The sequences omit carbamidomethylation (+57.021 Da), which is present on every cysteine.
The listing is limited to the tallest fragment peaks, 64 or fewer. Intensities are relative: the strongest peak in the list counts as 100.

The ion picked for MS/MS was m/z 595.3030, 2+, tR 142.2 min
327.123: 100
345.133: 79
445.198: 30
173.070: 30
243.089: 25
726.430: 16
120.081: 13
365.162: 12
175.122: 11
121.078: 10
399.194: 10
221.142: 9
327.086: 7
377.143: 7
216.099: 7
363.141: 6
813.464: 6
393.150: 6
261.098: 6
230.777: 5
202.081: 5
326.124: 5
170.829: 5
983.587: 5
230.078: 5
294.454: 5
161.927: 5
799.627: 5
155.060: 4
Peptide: NDFSPPPIFR
Probability correct: 90%
Modifications: none
Monoisotopic mass: 1188.5928 Da
Precursor mass error: -1.1 ppm
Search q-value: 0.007
Protein's organism: Physcomitrium patens
Measured neutral mass: 1188.591 Da
Residues the ladder does not order: N1-D2, P5-F9
Peak assignments: imm F 120.081, y1+ 175.122, a2+ 202.081, b2+ 230.078, b3+ 377.143, y6+ 726.430, y7+ 813.464

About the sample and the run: The sample is from Physcomitrium patens. Conditions of this sample: material: protonema; treatment: high light; time: 1 h; mixed genotypes: wild type background (plastid roGFP2 sensor line) and gr1 knockout. Enzyme used for proteolysis: trypsin. Spectra from Q Exactive, fragmentation method HCD.